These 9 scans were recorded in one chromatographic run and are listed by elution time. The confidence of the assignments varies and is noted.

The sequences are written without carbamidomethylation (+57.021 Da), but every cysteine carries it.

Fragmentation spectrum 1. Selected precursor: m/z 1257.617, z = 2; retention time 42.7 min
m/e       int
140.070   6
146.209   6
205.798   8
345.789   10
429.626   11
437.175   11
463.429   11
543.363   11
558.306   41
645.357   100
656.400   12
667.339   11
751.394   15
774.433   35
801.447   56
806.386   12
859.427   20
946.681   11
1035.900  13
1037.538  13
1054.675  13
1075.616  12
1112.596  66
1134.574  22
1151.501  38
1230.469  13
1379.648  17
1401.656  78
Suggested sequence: unknown
Measured neutral mass: 2513.219 Da

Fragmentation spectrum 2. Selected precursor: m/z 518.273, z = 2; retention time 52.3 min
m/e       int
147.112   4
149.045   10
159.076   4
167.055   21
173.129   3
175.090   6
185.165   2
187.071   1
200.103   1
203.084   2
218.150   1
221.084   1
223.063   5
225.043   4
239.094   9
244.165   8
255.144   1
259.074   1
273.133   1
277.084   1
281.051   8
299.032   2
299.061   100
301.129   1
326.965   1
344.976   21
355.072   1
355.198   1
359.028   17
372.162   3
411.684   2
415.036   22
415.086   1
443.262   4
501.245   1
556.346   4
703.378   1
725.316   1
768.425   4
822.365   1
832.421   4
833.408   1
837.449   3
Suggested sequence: unidentified
Measured neutral mass: 1034.531 Da

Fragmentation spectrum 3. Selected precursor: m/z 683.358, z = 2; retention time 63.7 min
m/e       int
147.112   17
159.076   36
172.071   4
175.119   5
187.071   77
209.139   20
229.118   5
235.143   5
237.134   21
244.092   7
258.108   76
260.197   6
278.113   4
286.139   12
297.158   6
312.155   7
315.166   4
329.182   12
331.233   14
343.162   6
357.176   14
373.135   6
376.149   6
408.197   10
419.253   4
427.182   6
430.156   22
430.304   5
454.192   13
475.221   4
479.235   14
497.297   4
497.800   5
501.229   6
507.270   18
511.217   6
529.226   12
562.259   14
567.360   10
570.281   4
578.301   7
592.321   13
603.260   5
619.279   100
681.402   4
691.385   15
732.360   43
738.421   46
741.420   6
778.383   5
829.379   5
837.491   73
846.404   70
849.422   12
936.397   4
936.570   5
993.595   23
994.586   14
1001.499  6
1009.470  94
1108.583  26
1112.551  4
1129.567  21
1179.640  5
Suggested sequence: DAADGVVGNHVAIK (very strong, 99%)
Chemical formula: C58H96N18O20
Calculated monoisotopic mass: 1364.7048 Da
Taxon: Bdellovibrio bacteriovorus
Measured neutral mass: 1364.701 Da
Order not fixed by the main ion series: D1-A2
Ions assigned:
147.112 y1
159.076 a2
172.071 internal GN
187.071 b2
209.139 internal HV-CO
237.134 internal HV
244.092 internal ADG
258.108 b3
260.197 y2
331.233 y3
343.162 internal ADGV
373.135 b4
408.197 internal VGNH
419.253 y8++
430.156 b5
430.304 y4
497.297 y10++
497.800 y10++ isotope
501.229 a6
511.217 b6-H2O
529.226 b6
567.360 y5
681.402 y6
738.421 y7
837.491 y8
936.570 y9
993.595 y10
1179.640 y12
Likely interfering peptide: AGEVYNLGGNSER (2+), giving y1 175.119, b4 357.176, y5 562.259, y6 619.279, y7 732.360, y8 846.404, y9 1009.470

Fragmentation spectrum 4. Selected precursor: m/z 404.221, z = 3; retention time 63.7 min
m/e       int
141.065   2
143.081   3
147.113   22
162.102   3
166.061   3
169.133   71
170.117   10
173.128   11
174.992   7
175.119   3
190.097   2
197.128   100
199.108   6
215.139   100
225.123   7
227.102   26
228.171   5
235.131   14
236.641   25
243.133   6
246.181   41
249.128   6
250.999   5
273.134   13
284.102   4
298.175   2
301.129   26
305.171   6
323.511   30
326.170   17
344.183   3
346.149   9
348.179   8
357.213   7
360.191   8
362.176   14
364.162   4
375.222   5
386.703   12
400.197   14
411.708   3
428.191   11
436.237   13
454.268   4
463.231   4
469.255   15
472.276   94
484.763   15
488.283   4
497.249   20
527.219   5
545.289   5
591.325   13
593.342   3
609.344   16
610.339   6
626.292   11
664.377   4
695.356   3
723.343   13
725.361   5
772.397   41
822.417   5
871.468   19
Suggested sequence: EIPVYHPEVK (very strong, 99%)
Chemical formula: C57H87N13O16
Calculated monoisotopic mass: 1209.6394 Da
Taxon: Bdellovibrio bacteriovorus
Measured neutral mass: 1209.641 Da
Order not fixed by the main ion series: E1-I2
Ions assigned:
147.113 y1
169.133 internal PV-CO
197.128 internal PV
199.108 internal PE-CO
215.139 a2
225.123 b2-H2O
227.102 internal PE
228.171 y2-H2O
236.641 y4++
243.133 b2
246.181 y2
273.134 internal YH-CO
301.129 internal YH
305.171 y5++
323.511 y8+++
326.170 internal PEV
346.149 internal HPE-H2O
357.213 y3-H2O
360.191 internal PVY
364.162 internal HPE
375.222 y3
386.703 y6++
400.197 internal VYH
436.237 y7++
454.268 y4-H2O
463.231 internal HPEV
472.276 y4
484.763 y8++
497.249 internal PVYH
591.325 y5-H2O
723.343 internal PVYHPE
772.397 y6
871.468 y7

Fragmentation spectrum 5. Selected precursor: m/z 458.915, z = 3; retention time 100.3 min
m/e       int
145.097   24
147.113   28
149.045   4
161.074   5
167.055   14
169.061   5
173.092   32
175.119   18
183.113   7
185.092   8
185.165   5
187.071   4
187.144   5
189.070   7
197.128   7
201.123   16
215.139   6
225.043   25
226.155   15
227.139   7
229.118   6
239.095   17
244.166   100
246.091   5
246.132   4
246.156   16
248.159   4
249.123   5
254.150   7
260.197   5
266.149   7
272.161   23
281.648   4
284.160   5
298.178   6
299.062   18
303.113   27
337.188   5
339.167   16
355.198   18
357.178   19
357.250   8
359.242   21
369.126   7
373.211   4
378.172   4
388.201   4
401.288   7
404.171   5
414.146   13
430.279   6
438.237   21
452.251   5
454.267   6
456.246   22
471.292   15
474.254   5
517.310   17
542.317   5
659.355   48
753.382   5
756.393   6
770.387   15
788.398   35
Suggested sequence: TAVTTLEGMNLPK (very strong, 99%)
Chemical formula: C59H103N15O20S
Calculated monoisotopic mass: 1373.7225 Da
Taxon: Bdellovibrio bacteriovorus
Measured neutral mass: 1373.723 Da
Order not fixed by the main ion series: T1-A2, G8-M9
Ions assigned:
145.097 a2
147.113 y1
161.074 internal GM-CO
169.061 internal EG-H2O
173.092 b2
183.113 internal VT-H2O
187.071 internal EG
187.144 internal TL-CO
189.070 internal GM
197.128 internal TL-H2O
201.123 internal VT
215.139 internal TL
226.155 y2-H2O
227.139 y2-NH3
244.166 y2
246.091 internal MN
254.150 b3-H2O
272.161 b3
303.113 internal GMN
355.198 b4-H2O
357.250 y3
373.211 b4
454.267 y4-NH3
456.246 b5-H2O
471.292 y4
474.254 b5
659.355 y6
770.387 y7-H2O
788.398 y7

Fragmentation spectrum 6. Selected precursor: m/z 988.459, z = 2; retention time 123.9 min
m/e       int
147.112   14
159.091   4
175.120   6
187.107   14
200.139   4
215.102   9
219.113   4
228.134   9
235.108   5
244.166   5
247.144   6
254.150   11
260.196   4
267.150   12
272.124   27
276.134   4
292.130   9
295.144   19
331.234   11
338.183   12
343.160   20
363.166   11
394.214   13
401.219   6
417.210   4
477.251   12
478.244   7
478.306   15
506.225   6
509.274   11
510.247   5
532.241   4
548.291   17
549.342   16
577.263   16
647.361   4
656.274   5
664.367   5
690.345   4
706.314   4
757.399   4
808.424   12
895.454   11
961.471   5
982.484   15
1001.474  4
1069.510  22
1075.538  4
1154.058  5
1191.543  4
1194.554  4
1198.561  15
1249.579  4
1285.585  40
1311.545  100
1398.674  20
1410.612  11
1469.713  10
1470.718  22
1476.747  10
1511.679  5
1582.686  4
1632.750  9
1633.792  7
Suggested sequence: FFVATVPGAECGTEGFMR (strong, 90%)
Chemical formula: C88H130N22O26S2
Calculated monoisotopic mass: 1974.8968 Da
Measured neutral mass: 1974.903 Da
Order not fixed by the main ion series: P7-E14, G15-M17
Ions assigned:
175.120 y1
254.150 internal VPG
267.150 a2
295.144 b2
394.214 b3
510.247 y4
548.291 b5-H2O
647.361 b6-H2O
656.274 y12++
1311.545 y12
1410.612 y13
1511.679 y14
1582.686 y15

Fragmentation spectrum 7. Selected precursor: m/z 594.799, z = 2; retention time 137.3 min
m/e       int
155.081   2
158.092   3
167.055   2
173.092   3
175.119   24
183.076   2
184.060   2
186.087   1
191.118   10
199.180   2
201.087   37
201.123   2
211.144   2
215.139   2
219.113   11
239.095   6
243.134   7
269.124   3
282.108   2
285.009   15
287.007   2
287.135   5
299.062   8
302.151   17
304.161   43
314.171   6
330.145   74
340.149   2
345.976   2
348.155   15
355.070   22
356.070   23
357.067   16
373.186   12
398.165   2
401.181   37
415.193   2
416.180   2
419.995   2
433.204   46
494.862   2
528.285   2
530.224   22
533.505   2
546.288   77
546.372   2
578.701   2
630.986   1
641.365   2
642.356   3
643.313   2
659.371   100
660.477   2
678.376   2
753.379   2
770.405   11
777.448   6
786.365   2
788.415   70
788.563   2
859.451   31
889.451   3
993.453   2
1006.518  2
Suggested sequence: [-17.0265]-QAFAELLEER (very strong, 99%)
Chemical formula: C53H81N13O18
Calculated monoisotopic mass: 1187.5823 Da
Taxon: Bdellovibrio bacteriovorus
Measured neutral mass: 1187.583 Da
Order not fixed by the main ion series: Q1-A2
Ions assigned:
155.081 a2
158.092 y1-NH3
173.092 internal AE-CO
175.119 y1
183.076 b2
191.118 internal AF-CO
201.087 internal AE
215.139 internal EL-CO
219.113 internal AF
243.134 internal EL
287.135 y2-NH3
302.151 a3
304.161 y2
314.171 internal AEL
330.145 b3
348.155 internal FAE
373.186 a4
401.181 b4
415.193 y3-H2O
416.180 y3-NH3
433.204 y3
530.224 b5
546.288 y4
641.365 y5-H2O
643.313 b6
659.371 y5
770.405 y6-H2O
788.415 y6
859.451 y7
1006.518 y8

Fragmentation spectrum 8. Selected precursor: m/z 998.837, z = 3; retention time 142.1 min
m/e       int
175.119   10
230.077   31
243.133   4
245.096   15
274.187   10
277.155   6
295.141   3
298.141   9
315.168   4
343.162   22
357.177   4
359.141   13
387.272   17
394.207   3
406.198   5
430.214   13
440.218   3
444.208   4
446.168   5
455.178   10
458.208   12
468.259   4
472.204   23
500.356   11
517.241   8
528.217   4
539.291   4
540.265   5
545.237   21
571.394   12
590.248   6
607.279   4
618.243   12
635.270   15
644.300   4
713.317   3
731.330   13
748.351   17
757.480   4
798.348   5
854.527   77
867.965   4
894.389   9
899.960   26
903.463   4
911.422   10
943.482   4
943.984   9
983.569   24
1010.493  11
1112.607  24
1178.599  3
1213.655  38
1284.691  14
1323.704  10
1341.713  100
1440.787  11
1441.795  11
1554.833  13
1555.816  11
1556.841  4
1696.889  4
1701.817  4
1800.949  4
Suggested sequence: DNLEYLYVVSPM[+15.9949]NVGATEEPWALIVR (very strong, 98%)
Chemical formula: C136H208N32O42S
Calculated monoisotopic mass: 2993.4845 Da
Taxon: Bdellovibrio bacteriovorus
Measured neutral mass: 2993.489 Da
Order not fixed by the main ion series: D1-N2, P11-M12
Ions assigned:
175.119 y1
230.077 b2
243.133 internal LE
245.096 internal PM[+15.9949]
274.187 y2
277.155 internal YL
315.168 a3
343.162 b3
357.177 internal NLE
359.141 internal PM[+15.9949]N
387.272 y3
406.198 internal LEY
440.218 internal YLY
444.208 a4
446.168 internal SPM[+15.9949]N
455.178 b4-NH3
458.208 internal PM[+15.9949]NV
468.259 internal PWAL
472.204 b4
500.356 y4
539.291 internal YLYV
571.394 y5
618.243 b5-NH3
635.270 b5
731.330 b6-NH3
748.351 b6
757.480 y6
854.527 y7
867.965 y16-CH4SO++
894.389 b7-NH3
899.960 y16++
911.422 b7
943.482 y17++
943.984 y17++ isotope
983.569 y8
1010.493 b8
1112.607 y9
1213.655 y10
1284.691 y11
1323.704 y12-H2O
1341.713 y12
1440.787 y13
1441.795 y13 isotope
1554.833 y14

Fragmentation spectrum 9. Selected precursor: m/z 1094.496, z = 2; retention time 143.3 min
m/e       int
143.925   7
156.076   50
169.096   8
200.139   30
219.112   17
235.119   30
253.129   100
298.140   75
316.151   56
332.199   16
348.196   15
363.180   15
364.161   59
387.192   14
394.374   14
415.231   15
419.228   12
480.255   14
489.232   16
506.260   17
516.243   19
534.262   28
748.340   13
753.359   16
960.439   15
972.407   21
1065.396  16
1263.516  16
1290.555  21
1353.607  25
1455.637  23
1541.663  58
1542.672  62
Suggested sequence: DSLFALSTSFFEM[+15.9949]TDVQPH (strong, 85%) or another sequence or form (very weak, 15%)
Chemical formula: C98H142N22O33S
Calculated monoisotopic mass: 2186.9830 Da
Taxon: Bdellovibrio bacteriovorus
Measured neutral mass: 2186.977 Da
Order not fixed by the main ion series: D1-L3, F4-A5, S7-F11, E12-D15, V16-Q17
Ions assigned:
156.076 y1
219.112 internal FA
235.119 y2-H2O
253.129 y2
298.140 b3-H2O
316.151 b3
332.199 internal LFA
363.180 y3-H2O
364.161 y3-NH3
419.228 internal SLFA
480.255 y4
506.260 a5
516.243 b5-H2O
534.262 b5
972.407 y8
1541.663 y13
1542.672 y13 isotope

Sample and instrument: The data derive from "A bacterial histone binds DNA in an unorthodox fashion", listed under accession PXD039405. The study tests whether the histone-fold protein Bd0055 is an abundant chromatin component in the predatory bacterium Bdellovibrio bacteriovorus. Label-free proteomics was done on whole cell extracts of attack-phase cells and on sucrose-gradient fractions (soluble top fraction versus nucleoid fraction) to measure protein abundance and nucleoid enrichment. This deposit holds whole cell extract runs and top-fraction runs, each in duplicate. Conditions of this sample: organism: Bdellovibrio bacteriovorus; material: cells; extract: whole cell extract; method: Q Exactive, HCD, 120 min gradient. Proteolytic enzyme: trypsin. For these spectra the fragmentation method was HCD.